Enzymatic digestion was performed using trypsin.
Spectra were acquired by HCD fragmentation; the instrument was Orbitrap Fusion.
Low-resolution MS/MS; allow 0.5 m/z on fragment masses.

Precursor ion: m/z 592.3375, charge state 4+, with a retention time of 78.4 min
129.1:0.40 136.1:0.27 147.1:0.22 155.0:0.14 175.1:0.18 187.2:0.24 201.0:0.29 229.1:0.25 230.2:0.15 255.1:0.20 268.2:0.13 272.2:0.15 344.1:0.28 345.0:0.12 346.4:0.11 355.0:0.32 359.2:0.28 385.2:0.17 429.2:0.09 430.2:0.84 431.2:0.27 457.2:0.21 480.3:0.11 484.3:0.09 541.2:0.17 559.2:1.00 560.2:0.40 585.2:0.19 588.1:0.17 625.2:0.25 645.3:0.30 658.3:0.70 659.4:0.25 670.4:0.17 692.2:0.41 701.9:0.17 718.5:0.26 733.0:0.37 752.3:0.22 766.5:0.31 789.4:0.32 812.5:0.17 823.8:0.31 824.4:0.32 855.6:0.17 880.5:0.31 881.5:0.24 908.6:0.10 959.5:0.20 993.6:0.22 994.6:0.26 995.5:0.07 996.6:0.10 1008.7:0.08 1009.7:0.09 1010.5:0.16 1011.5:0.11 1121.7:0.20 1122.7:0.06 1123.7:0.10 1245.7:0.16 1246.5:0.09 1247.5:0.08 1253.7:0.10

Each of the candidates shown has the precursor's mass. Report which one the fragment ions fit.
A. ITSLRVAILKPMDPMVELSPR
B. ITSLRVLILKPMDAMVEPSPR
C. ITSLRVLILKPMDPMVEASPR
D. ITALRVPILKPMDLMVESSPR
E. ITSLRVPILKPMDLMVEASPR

Final answer: E, ITSLRVPILKPMDLMVEASPR. The number of matched b and y ions is 9 for A, 9 for B, 11 for C, 7 for D and 15 for E.

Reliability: high, 99%
Interpreted peaks:
y5+	559.2
y4+	430.2
y6+	658.3
y5+ 13C	560.2
b13++	733.0
y7+	789.4
b8+	880.5
y3+	359.2
y4+ 13C	431.2
y6+ 13C	659.4
a2+	187.2
b9+	993.6
b10+	1121.7
y2-NH3+	255.1
y1+	175.1
precursor-H2O++++	588.1
b6+	670.4
y11+	1245.7
y2+	272.2
y11+ 13C	1246.5
b10+ 13C	1122.7